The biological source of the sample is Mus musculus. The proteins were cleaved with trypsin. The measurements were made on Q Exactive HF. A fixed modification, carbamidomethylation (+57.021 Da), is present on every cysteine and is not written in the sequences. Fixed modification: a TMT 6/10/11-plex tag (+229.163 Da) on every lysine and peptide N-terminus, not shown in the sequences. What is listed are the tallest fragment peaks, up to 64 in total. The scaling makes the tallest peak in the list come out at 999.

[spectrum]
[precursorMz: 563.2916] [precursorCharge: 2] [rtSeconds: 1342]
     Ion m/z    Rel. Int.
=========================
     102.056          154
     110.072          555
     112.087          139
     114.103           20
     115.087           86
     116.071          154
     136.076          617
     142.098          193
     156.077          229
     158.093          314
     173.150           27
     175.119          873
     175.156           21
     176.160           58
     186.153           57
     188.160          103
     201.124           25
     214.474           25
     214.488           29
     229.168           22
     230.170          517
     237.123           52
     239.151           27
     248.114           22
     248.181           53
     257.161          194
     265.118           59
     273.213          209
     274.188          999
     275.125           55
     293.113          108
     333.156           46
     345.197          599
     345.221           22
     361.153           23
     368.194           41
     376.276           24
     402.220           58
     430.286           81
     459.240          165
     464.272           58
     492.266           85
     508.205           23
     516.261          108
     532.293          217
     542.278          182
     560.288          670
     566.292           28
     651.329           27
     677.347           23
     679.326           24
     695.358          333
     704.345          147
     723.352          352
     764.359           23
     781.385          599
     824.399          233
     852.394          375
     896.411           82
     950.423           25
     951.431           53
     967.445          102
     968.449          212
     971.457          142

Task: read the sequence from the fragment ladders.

The precursor at m/z 563.2916 with charge 2+ has a neutral mass of 1124.569 Da.

The y-ion series, read from the C-terminus, with a start of 19.018 (water plus a proton):
y1 175.119: +156.101 = R
y2 274.188: +99.069 = V
y4 566.292: +292.104 = maybe E + Y; order not shown
y(n) 781.385: +215.093 = maybe N + T, or Q + S; order not shown
Interval from the last y ion to the full peptide (MH+): 344.19 = D with the terminal +229.16

We read the b series from the N-terminus, starting from a proton (1.007):
b1 345.197: +344.190 = D with the terminal +229.16
b2 402.220: +57.023 = G
b3 459.240: +57.020 = G
b4 560.288: +101.048 = T
b5 723.352: +163.064 = Y
b6 852.394: +129.042 = E
Going from the last b ion to the whole peptide (MH+ minus water): 255.17 = maybe R + V; order not shown

With a calculated mass of 1124.566 Da, DGGTYEVR is the matched peptide.

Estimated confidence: 0.99
Fragment assignments: imm. E = 102.056; imm. R-NH3 = 112.087; imm. Y = 136.076; y(1)-NH3 = 158.093; y(1) = 175.119; intact tag = 230.170; internal TY-CO = 237.123; y(2)-NH3 = 257.161; internal TY = 265.118; y(2) = 274.188; internal YE = 293.113; b(1) = 345.197; b(2) = 402.220; b(3) = 459.240; a(4) = 532.293; b(4)-H2O = 542.278; b(4) = 560.288; y(4) = 566.292; a(5) = 695.358; b(5) = 723.352; y(7)-NH3 = 764.359; y(7) = 781.385; a(6) = 824.399; b(6) = 852.394